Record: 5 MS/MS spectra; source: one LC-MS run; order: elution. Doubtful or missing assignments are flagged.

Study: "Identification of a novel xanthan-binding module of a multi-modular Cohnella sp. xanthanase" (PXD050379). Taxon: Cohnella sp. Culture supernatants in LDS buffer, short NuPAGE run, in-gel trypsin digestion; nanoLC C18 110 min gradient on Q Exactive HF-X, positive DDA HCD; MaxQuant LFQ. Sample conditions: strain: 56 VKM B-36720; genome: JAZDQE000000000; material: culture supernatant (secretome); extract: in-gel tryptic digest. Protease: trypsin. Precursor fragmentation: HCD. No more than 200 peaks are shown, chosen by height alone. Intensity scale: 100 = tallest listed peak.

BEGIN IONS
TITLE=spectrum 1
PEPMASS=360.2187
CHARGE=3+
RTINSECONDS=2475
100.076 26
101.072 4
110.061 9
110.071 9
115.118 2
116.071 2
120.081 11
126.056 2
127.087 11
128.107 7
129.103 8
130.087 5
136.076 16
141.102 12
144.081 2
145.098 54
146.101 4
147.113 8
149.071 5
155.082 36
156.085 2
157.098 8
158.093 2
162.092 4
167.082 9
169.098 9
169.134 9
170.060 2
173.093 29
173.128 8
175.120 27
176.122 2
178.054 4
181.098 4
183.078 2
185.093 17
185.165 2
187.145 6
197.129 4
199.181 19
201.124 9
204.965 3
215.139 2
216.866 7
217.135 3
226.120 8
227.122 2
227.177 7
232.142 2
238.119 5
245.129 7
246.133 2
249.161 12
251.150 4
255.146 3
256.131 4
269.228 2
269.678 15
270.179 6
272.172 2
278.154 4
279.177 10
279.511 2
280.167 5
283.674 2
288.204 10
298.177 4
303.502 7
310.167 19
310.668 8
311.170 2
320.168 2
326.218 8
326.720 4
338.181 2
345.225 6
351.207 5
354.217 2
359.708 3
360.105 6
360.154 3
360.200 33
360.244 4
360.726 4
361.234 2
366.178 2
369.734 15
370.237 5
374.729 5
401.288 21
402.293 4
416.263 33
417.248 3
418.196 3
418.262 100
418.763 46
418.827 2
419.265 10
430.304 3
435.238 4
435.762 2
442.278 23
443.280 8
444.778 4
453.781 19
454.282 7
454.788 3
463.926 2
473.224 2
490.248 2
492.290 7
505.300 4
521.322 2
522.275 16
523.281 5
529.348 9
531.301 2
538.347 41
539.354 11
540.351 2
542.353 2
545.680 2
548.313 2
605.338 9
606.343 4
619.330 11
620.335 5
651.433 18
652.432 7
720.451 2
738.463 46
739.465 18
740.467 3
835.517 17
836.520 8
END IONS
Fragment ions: y(1) +R = 175.120; y(2) +I = 288.204; y(3) +L = 401.288; y(4) +H = 538.347; y(4)++ = 269.678; y(5) +I = 651.433; y(5)++ = 326.218; y(6) +S = 738.463; y(6)++ = 369.734; y(7) +P = 835.517; y(7)++ = 418.262; y(7)+++ = 279.177; y(8)++ +A = 453.781; b(2) +AT = 173.093; y(1)-NH3 = 158.093; y(4)-NH3 = 521.322; y(6)-H2O = 720.451; y(8)-H2O++ = 444.778; b(2)-H2O = 155.082; b(3)-H2O = 226.120; a(2) = 145.098; prec-H2O+++ = 354.217; internal AP-CO = 141.102; internal PS-CO = 157.098; internal PS-H2O = 167.082; internal AP = 169.098; internal SI-CO = 173.128; internal PS = 185.093; internal LI-CO = 199.181; internal SI = 201.124; internal LI = 227.177; internal APS-H2O = 238.119; internal IH = 251.150; internal APS = 256.131; internal PSI-H2O = 280.167; internal PSI = 298.177; internal SIH = 338.181; internal PSIH = 435.238; Imm-H = 110.071; a(2) M+1 = 146.101; b(2)-H2O M+1 = 156.085; y(1) M+1 = 176.122; b(3)-H2O M+1 = 227.122; y(4)++ M+1 = 270.179; y(7)+++ M+1 = 279.511; y(5)++ M+1 = 326.720; y(6)++ M+1 = 370.237; y(3) M+1 = 402.293; y(7)++ M+1 = 418.763; y(7)++ M+2 = 419.265; y(8)++ M+1 = 454.282; y(4) M+1 = 539.354; y(5) M+1 = 652.432; y(6) M+1 = 739.465; y(6) M+2 = 740.467; y(7) M+1 = 836.520
Plausible peptides:
1) ATAPSIHLIR [99%]

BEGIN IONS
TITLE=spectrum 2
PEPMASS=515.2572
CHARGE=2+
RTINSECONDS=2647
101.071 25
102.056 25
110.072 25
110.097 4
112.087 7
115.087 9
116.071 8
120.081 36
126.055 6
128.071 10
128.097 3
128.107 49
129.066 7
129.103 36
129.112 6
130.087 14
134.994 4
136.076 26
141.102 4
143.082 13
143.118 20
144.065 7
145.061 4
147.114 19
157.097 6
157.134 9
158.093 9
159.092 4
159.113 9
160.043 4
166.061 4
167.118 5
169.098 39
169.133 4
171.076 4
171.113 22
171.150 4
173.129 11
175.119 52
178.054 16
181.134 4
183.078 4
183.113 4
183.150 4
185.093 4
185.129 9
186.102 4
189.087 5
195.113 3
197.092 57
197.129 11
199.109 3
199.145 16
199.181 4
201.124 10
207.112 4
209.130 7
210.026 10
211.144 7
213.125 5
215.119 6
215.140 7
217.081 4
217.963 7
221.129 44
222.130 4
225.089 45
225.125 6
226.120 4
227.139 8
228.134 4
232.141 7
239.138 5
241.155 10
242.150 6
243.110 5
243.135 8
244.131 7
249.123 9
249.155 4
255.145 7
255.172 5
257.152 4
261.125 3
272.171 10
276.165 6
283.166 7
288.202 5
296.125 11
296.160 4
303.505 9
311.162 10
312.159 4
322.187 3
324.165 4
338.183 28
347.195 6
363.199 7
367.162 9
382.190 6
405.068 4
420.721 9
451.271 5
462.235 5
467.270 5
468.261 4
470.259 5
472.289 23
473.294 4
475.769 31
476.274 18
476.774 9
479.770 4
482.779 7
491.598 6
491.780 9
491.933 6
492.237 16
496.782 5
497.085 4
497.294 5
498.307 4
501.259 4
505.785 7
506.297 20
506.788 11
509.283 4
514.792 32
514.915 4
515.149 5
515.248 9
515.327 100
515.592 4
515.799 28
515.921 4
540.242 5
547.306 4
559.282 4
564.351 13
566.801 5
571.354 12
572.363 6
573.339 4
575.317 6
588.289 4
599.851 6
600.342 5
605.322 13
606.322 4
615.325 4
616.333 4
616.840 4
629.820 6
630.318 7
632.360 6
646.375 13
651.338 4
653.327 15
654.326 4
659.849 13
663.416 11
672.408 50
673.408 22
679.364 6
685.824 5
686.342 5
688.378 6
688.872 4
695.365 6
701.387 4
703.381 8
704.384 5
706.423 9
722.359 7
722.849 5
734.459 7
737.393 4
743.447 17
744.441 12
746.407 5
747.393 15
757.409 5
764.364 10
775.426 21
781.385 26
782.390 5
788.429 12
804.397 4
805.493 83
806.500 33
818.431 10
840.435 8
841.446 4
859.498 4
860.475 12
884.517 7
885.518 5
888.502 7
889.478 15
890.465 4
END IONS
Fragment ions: y(1) +R = 175.119; y(2) +Y = 338.183; y(4) +SD = 540.242; y(5) +L = 653.327; y(6) +Q = 781.385; b(2) +TF = 249.123; y(1)-NH3 = 158.093; y(6)-NH3 = 764.364; y(6)-H2O++ = 382.190; a(2) = 221.129; Imm-Q = 101.071; Imm-R-NH3 = 112.087; Imm-F = 120.081; Imm-R = 129.112; Imm-Y = 136.076; a(2) M+1 = 222.130; y(5) M+1 = 654.326; y(6) M+1 = 782.390
Plausible peptides:
1) TFQLSDYR [50%]

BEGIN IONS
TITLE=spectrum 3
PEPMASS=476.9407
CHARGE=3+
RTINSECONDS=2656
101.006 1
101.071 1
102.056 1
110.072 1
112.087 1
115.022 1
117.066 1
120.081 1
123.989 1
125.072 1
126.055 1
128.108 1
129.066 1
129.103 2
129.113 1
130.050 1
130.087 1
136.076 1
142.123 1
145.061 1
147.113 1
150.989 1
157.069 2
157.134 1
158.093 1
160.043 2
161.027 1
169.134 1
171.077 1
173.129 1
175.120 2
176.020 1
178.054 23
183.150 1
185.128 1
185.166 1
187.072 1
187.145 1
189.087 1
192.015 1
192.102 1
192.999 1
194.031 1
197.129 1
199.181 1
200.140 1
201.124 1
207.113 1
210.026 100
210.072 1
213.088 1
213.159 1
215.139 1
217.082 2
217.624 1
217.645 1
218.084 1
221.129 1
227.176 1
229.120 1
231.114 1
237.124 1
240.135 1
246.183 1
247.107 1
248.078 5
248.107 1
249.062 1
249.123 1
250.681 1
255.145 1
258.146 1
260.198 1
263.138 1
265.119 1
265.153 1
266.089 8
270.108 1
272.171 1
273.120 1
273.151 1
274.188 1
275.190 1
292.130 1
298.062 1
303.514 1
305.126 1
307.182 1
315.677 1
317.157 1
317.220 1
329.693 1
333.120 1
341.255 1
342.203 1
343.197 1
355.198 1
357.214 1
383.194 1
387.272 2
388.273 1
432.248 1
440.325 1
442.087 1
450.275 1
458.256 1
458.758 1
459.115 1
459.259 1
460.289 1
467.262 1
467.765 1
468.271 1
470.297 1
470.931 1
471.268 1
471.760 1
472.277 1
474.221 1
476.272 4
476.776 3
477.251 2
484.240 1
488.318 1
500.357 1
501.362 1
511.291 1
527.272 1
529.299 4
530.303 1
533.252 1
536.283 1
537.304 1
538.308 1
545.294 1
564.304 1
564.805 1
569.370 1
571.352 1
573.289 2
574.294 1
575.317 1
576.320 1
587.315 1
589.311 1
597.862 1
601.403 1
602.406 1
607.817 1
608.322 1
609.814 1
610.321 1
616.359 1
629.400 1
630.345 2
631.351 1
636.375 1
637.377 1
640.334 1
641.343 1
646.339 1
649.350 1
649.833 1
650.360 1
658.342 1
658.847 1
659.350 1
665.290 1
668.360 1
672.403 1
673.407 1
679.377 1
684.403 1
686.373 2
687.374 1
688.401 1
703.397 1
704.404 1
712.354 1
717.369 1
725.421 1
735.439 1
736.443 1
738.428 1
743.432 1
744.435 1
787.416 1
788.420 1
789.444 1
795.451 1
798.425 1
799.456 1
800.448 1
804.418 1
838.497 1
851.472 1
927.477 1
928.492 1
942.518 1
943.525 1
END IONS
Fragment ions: y(1) +K = 147.113; y(2) +L = 260.198; y(3) +G = 317.220; y(4) +D = 432.248; y(5) +P = 529.299; y(5)++ = 265.153; y(6) +T = 630.345; y(6)++ = 315.677; y(7) +L = 743.432; b(2) +SE = 217.082; b(4) +KE = 474.221; b(5) +V = 573.289; b(6) +L = 686.373; b(7) +L = 799.456; y(1)-H2O = 129.103; y(1)-NH3 = 130.087; y(5)-H2O = 511.291; y(7)-H2O = 725.421; y(8)-H2O = 838.497; y(11)-H2O++ = 597.862; b(6)-H2O = 668.360; a(2) = 189.087; a(5) = 545.294; prec-H2O+++ = 470.931; Imm-E = 102.056; b(2) M+1 = 218.084; prec-H2O+++ M+1 = 471.268; y(5) M+1 = 530.303; b(5) M+1 = 574.294; y(6) M+1 = 631.351; b(6) M+1 = 687.374; y(7) M+1 = 744.435
Plausible peptides:
1) SEKEVLLTPDGLK [90%]

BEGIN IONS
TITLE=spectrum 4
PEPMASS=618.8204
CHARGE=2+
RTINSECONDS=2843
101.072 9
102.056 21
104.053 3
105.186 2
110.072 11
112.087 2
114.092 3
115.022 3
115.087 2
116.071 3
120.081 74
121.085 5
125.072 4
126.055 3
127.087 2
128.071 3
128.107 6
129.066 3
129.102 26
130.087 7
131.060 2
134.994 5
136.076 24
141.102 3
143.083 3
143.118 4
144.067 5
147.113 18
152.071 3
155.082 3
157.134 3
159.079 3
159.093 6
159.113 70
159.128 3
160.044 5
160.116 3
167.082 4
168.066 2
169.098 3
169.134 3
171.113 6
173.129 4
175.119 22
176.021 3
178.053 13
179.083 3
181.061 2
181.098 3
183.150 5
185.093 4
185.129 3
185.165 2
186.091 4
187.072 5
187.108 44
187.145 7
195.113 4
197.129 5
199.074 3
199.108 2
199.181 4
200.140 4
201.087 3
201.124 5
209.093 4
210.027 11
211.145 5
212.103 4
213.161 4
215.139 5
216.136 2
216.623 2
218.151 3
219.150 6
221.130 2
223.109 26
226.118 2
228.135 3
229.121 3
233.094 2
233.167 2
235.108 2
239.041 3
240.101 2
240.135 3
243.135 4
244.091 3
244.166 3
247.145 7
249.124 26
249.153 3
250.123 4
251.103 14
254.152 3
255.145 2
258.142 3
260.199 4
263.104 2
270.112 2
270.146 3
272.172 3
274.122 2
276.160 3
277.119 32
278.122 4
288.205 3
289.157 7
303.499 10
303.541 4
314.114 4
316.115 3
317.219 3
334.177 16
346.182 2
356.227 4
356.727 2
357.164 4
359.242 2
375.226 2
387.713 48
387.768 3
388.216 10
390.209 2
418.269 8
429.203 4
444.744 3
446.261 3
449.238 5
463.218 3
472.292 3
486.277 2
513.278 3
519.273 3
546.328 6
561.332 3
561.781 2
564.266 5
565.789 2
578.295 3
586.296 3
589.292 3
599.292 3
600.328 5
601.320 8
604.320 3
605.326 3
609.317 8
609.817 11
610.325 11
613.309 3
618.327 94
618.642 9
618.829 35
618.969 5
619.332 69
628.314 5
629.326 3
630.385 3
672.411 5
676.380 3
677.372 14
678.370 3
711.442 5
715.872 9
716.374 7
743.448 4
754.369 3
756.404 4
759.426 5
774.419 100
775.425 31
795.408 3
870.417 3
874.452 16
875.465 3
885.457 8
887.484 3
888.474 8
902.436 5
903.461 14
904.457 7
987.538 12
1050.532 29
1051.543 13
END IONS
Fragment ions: y(1) +K = 147.113; y(2) +I = 260.199; y(3) +G = 317.219; y(4) +T = 418.269; y(5) +Q = 546.328; y(6) +M = 677.372; y(7) +P = 774.419; y(7)++ = 387.713; y(8) +E = 903.461; y(9) +F = 1050.532; b(2) +SV = 187.108; b(3) +F = 334.177; b(4) +E = 463.218; y(1)-H2O = 129.102; y(1)-NH3 = 130.087; y(7)-H2O = 756.404; y(8)-H2O = 885.457; b(2)-H2O = 169.098; a(2) = 159.113; prec-H2O++ = 609.817; internal GI-CO = 143.118; internal TG = 159.079; internal GI = 171.113; internal VF-CO = 219.150; internal VF = 247.145; internal FE-CO = 249.124; internal FE = 277.119; internal PMQTGI = 628.314; Imm-Q = 101.072; Imm-E = 102.056; Imm-M = 104.053; Imm-F = 120.081; Imm-F M+1 = 121.085; a(2) M+1 = 160.116; internal FE M+1 = 278.122; y(7)++ M+1 = 388.216; prec-H2O++ M+1 = 610.325; y(6) M+1 = 678.370; y(7) M+1 = 775.425; y(8) M+1 = 904.457; y(9) M+1 = 1051.543
Plausible peptides:
1) SVFEPMQTGIK [99%]

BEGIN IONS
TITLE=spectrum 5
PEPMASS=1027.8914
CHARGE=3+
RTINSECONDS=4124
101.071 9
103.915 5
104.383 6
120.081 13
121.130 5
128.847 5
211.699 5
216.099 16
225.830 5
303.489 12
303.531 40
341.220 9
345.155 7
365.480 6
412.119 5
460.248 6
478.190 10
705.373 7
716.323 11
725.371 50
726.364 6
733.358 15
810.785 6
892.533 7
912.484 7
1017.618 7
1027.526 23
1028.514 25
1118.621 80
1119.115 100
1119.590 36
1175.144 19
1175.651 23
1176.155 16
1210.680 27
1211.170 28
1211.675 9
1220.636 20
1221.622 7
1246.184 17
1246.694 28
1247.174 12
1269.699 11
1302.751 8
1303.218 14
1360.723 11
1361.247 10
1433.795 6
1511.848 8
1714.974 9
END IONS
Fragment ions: y(7) = 725.371; y(12) = 1220.636; y(21)++ = 1118.621; y(22)++ +I = 1175.144; y(23)++ +A = 1210.680; y(24)++ +A = 1246.184; y(25)++ +L = 1302.751; y(27)++ +FD = 1433.795; b(2) +NT = 216.099; b(4) +FD = 478.190; b(7) +LAA = 733.358; b(3)-H2O = 345.155; b(7)-NH3 = 716.323; internal VIQ = 341.220; Imm-Q = 101.071; Imm-F = 120.081; y(21)++ M+1 = 1119.115; y(22)++ M+1 = 1175.651; y(22)++ M+2 = 1176.155; y(24)++ M+1 = 1246.694
Plausible peptides:
1) NTFDLAAIPVIQQLSHLPVIADPSHATGR [90%]